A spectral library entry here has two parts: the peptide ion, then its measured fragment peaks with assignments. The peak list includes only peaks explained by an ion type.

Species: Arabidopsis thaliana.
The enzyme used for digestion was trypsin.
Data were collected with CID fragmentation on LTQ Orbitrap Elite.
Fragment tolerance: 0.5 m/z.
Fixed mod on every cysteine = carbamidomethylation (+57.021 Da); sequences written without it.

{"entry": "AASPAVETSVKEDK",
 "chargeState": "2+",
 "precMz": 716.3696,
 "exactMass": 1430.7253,
 "masses": [245.2,391.3,497.3,519.6,601.9,636.7,645.5,688.6,707.5,806.5,895.6,913.8,935.8,1034.8,1202.8,1285.6,1289.8],
 "heights": [2,5,3,14,91,11,100,3,21,4,5,5,39,12,19,16,8],
 "annotation": ["y2-NH3","y3","b6","y4","y11²⁺","y12-H2O²⁺","y12²⁺","y6-NH3","prec-H2O²⁺","y7","b10-H2O","b10","y8","y9","y11","b13","y12"]}
Confidence in the match: 99%

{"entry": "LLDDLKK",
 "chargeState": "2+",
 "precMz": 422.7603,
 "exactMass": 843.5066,
 "masses": [199.1,227.3,342.3,366.4,388.4,413.7,457.3,503.7,600.6,601.6,618.4,619.2,698.6,699.4,731.5],
 "heights": [28,17,6,8,6,12,8,11,8,2,100,3,5,2,14],
 "annotation": ["a2","b2","b3","y6²⁺","y3","prec-H2O²⁺","b4","y4","y5-H2O","y5-H2O M+1","y5","y5 M+1","b6","b6 M+1","y6"]}
Confidence in the match: 99%

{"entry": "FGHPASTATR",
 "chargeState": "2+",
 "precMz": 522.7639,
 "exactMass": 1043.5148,
 "masses": [324.3,342.3,352.3,411.9,420.9,514.0,606.4,703.6],
 "heights": [6,41,2,17,46,14,5,100],
 "annotation": ["b3-H2O","b3","y7²⁺","y8-H2O²⁺","y8²⁺","prec-H2O²⁺","y6","y7"]}
Confidence in the match: 99%

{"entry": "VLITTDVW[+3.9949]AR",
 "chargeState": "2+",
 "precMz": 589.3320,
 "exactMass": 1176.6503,
 "masses": [175.1,185.1,213.2,427.3,535.4,540.0,580.4,650.5,724.6,734.5,742.8,751.5,752.4,852.7,932.7,965.8],
 "heights": [6,11,7,11,15,9,100,23,4,4,12,19,5,41,9,54],
 "annotation": ["y1","a2","b2","b4","y4","y9²⁺","prec-H2O²⁺","y5","b7-H2O","y6-NH3","b7","y6","y6 M+1","y7","b8","y8"]}
Confidence in the match: 90%